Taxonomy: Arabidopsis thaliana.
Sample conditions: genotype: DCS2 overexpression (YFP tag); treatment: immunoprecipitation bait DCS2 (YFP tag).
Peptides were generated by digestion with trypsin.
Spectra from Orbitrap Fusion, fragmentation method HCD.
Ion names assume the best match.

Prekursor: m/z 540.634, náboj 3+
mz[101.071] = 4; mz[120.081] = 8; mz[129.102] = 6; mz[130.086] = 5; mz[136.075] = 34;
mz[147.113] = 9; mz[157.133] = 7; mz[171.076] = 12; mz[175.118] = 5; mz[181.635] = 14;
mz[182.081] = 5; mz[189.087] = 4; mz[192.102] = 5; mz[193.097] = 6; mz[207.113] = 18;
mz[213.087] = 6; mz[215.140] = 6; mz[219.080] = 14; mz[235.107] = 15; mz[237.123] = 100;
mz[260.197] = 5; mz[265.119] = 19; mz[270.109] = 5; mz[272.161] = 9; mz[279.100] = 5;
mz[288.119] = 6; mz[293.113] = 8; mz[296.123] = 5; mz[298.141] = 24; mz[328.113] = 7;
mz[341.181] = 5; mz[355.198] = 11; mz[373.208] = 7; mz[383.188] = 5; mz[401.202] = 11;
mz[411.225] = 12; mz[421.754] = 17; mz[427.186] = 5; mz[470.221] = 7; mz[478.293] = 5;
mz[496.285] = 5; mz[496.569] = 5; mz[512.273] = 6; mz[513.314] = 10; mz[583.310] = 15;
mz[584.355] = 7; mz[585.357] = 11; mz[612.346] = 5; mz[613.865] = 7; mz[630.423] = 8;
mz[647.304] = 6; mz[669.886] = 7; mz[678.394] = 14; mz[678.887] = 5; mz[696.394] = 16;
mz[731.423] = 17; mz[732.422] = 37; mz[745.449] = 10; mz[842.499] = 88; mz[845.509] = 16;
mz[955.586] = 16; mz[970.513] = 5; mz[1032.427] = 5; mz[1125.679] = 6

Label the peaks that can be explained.
129.102 y1-H2O; 130.086 y1-NH3; 136.075 immonium Y; 147.113 y1; 213.087 internal-PD; 237.123 a2; 260.197 y2; 265.119 b2; 270.109 internal-ETG-H2O; 272.161 internal-TGL; 288.119 internal-ETG; 293.113 internal-YE; 341.181 internal-PDK; 401.202 internal-ETGL; 421.754 y7++; 470.221 internal-PDKE; 478.293 y8++; 583.310 internal-PDKEI; 613.865 y11++; 630.423 y5; 647.304 b6-H2O; 669.886 y12-NH3++; 678.394 y12++; 696.394 internal-PDKEIL; 745.449 y6; 842.499 y7; 955.586 y8; 1125.679 y10

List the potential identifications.
TYETGLIPDKEILK (prob. 0.99)

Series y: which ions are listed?
y1, y2, y5, y6, y7, y8, y10, y11 and y12.

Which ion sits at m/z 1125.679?
The m/z 1125.679 peak is y10, meaning the last 10 residues (GLIPDKEILK), charge 1+.

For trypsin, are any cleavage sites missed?
After K10; 1 in total.